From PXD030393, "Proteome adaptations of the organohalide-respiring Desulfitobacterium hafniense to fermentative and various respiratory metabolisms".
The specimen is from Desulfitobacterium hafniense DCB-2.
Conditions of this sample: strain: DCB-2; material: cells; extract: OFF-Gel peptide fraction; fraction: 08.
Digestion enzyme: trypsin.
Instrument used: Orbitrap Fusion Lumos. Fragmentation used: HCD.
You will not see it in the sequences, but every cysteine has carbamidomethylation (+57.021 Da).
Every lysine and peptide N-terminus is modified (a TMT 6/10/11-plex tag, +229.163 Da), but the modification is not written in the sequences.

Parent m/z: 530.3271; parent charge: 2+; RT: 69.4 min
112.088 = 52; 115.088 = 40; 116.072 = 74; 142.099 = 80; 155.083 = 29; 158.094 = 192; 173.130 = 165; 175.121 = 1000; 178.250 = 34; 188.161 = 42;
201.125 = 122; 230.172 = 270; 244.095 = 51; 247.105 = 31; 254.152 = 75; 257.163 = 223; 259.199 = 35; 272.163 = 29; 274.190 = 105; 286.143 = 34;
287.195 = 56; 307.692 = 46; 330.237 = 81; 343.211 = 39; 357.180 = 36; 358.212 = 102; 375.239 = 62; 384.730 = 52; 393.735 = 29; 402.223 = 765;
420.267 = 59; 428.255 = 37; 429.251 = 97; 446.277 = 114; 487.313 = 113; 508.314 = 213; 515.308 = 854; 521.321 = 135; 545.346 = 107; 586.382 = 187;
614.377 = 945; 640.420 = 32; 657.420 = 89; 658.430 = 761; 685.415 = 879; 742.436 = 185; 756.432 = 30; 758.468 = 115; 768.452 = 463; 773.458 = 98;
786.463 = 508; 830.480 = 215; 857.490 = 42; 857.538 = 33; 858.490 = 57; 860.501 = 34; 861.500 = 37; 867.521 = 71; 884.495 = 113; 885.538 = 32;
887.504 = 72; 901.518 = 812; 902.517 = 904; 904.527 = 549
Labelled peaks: [(112.088, "imm(R-NH3)"), (158.094, "y(1)-NH3"), (173.130, "int. TV-CO"), (175.121, "y(1)"), (201.125, "int. TV"), (230.172, "intact tag"), (254.152, "int. VAT-H2O"), (257.163, "y(2)-NH3"), (259.199, "a(1)"), (272.163, "int. VAT"), (274.190, "y(2)"), (287.195, "b(1)"), (358.212, "y(3)-NH3"), (375.239, "y(3)"), (402.223, "b(2)"), (429.251, "y(4)-NH3"), (446.277, "y(4)"), (487.313, "a(3)"), (515.308, "b(3)"), (521.321, "p-H2O^2+"), (545.346, "y(5)"), (586.382, "a(4)"), (614.377, "b(4)"), (640.420, "y(6)-H2O"), (657.420, "a(5)"), (658.430, "y(6)"), (685.415, "b(5)"), (756.432, "y(7)-NH3"), (758.468, "a(6)"), (768.452, "b(6)-H2O"), (773.458, "y(7)"), (786.463, "b(6)"), (857.538, "a(7)"), (867.521, "b(7)-H2O"), (885.538, "b(7)")]
Possible peptides: {"GDLVATVR": "confident"}
Monoisotopic mass: 1058.6287 Da
Matched intensity: 69%
Bonds covered: 7 of 7
From protein: Glutamine--fructose-6-phosphate aminotransferase [isomerizing] (glmS, B8FX13)
Position in protein: 139-146
Protein's organism: Desulfitobacterium hafniense
Precursor neutral mass: 1058.640 Da